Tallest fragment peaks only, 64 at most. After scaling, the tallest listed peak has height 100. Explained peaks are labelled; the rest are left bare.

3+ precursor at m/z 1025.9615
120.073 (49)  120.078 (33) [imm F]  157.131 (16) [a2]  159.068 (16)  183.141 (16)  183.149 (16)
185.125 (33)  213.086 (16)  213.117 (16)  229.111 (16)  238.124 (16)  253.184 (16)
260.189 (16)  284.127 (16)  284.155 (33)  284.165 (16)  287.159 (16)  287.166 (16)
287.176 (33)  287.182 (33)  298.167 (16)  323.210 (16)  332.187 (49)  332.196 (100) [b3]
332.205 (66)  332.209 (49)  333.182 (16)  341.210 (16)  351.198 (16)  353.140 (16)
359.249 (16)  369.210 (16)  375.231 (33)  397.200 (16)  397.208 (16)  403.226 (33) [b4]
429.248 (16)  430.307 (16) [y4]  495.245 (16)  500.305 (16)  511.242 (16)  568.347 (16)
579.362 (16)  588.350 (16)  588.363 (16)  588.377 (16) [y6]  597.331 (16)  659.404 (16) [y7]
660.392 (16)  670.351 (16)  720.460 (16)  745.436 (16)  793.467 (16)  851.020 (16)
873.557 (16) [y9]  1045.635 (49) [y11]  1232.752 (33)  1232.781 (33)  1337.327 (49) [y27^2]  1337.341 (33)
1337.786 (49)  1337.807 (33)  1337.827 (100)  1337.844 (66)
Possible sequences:
  LAFAPLPDALLIRPAITSAVATTIASAAVIK - low

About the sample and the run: This one is from Chlamydomonas reinhardtii. The protease used was trypsin. Spectrometer: TripleTOF 5600.